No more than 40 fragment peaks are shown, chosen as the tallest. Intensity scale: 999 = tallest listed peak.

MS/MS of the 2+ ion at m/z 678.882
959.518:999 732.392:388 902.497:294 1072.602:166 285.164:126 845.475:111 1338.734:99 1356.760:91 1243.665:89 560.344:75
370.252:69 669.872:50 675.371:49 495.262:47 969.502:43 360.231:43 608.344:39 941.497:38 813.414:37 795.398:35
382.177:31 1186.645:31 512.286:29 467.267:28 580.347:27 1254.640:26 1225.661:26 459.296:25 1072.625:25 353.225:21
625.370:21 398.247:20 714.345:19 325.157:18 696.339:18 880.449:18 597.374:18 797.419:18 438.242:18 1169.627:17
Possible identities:
  IGNLGGLGDTVNVK, probability 99%
Calculated monoisotopic mass: 1355.7409 Da | Cleavages seen: 11 of 13 | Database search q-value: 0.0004 | Observed mass: 1355.749 Da | Order not fixed by the main ion series: N12-K14
Peak labels:
959.518:999[y10] 732.392:388[y7] 902.497:294[y9] 1072.602:166[y11] 285.164:126[?] 845.475:111[y8] 1338.734:99[?] 1356.760:91[precursor] 1243.665:89[y13] 560.344:75[y5]
370.252:69[?] 669.872:50[precursor-18^2+] 675.371:49[y6] 495.262:47[b6-17] 969.502:43[?] 360.231:43[y3] 608.344:39[b7-17] 941.497:38[y10-18] 813.414:37[?] 795.398:35[?]
382.177:31[?] 1186.645:31[y12] 512.286:29[b6] 467.267:28[?] 580.347:27[?] 1254.640:26[?] 1225.661:26[y13-18] 459.296:25[y4] 1072.625:25[?] 353.225:21[?]
625.370:21[b7] 398.247:20[b4] 714.345:19[?] 325.157:18[?] 696.339:18[?] 880.449:18[b10-18] 597.374:18[a7] 797.419:18[b9] 438.242:18[b5-17] 1169.627:17[y12-17]

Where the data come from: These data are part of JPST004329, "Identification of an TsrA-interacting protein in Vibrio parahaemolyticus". Conditions of this sample: organism: Vibrio parahaemolyticus; strain: RIMD2210633. The proteins had been digested by trypsin.